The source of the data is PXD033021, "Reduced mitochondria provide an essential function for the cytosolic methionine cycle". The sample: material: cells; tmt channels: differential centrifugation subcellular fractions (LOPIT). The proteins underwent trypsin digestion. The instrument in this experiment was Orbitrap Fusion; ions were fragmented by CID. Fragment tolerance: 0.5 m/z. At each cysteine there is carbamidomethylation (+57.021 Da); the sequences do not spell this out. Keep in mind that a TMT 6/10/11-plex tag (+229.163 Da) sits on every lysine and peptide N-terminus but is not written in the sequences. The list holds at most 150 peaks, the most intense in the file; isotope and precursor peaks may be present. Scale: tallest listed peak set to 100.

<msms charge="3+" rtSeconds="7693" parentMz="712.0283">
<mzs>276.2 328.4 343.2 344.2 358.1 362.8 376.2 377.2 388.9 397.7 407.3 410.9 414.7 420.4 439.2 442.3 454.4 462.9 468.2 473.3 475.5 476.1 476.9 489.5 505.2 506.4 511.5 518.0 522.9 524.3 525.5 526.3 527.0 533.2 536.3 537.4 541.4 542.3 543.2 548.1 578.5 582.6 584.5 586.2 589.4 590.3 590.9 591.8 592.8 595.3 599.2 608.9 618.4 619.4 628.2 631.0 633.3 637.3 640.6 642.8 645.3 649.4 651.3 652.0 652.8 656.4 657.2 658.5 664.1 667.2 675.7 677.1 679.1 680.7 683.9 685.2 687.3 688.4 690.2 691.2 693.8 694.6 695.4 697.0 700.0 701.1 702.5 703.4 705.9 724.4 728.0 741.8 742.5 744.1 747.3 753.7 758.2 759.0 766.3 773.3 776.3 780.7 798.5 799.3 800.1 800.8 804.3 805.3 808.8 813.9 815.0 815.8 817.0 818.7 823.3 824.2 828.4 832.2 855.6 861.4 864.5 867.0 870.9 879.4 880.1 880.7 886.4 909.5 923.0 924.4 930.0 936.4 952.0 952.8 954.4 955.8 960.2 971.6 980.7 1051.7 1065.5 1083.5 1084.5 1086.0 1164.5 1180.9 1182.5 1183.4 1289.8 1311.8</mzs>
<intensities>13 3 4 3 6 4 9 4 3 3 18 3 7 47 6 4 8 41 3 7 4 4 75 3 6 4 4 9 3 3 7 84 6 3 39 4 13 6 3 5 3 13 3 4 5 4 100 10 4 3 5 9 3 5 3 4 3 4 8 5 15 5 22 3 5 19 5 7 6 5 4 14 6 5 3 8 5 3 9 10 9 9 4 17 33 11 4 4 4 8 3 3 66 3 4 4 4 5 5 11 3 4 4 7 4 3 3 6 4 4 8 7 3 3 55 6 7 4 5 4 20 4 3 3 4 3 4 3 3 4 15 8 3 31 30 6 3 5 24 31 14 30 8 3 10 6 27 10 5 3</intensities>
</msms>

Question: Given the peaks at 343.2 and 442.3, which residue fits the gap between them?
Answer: They sit 99.1 apart, and that matches valine (V) (residue mass 99.1).

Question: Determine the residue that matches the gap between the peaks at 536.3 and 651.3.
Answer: Peak-to-peak difference 115.0; matches aspartate (D), residue mass 115.0.

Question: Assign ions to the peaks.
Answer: {"276.2": "y2", "407.3": "y3", "536.3": "y4", "651.3": "y5", "823.3": "y7", "954.4": "y8", "1083.5": "y9", "1182.5": "y10", "697.0": "y12(2+)", "343.2": "b1", "442.3": "b2", "541.4": "b3", "420.4": "b6(2+)", "952.8": "b7", "476.9": "b7(2+)", "1051.7": "b8", "526.3": "b8(2+)", "590.9": "b9(2+)", "1311.8": "b10", "656.4": "b10(2+)", "864.5": "b14(2+)", "930.0": "b15(2+)", "980.7": "b16(2+)", "691.2": "y6-NH3", "936.4": "y8-H2O", "1065.5": "y9-H2O", "1164.5": "y10-H2O", "742.5": "b5 or b12(2+)", "537.4": "y4+i", "824.2": "y7+i", "1084.5": "y9+i", "1183.4": "y10+i"}

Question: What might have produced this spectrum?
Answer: IVVSNPIVEMDGDEMTR (0.99)

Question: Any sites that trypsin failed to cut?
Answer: Zero.

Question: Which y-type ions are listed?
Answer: y2, y3, y4, y5, y7, y8, y9, y10 and y12.

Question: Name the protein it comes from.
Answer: Isocitrate dehydrogenase [NADP] (PAPYR_1538, A0ABQ8USP9), residues 6 to 22.

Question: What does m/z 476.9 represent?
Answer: The m/z 476.9 peak is b7(2+), meaning the first 7 residues (IVVSNPI), charge 2+.